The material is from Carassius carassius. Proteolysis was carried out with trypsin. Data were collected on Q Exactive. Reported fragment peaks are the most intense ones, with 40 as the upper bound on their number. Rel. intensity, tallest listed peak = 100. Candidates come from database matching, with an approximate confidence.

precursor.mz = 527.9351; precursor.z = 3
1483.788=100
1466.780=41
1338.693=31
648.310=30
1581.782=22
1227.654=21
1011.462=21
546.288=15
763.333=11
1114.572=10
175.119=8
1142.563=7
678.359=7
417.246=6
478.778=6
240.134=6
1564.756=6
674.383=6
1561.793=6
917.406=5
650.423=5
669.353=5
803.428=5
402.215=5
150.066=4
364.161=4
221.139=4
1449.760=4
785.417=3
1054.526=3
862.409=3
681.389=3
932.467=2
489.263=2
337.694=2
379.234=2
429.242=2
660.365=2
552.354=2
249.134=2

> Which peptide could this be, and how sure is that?
KQIS[+79.9663]IEEKEIER - 0.99

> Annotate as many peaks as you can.
175.119 y1
240.134 b2-NH3
337.694 y5++
402.215 y6++
417.246 y3
546.288 y4
552.354 b5-H3PO4
674.383 y5
678.359 y11-H3PO4++
681.389 b6-H3PO4
785.417 y6-H2O
803.428 y6
932.467 y7
1114.572 y9-H3PO4
1227.654 y10-H3PO4
1581.782 prec

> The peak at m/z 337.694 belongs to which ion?
At m/z 337.694: y5++, corresponding to the last 5 residues (KEIER), charge 2+.

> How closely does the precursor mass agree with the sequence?
Calc. m/z 527.9343, error +1.5 ppm.

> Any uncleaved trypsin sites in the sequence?
2, on the C-terminal side of K1 and K8.

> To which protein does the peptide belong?
Flotillin-2 (flot2, O42305, Carassius auratus), residues 266 to 277 (shared; other genes: 2).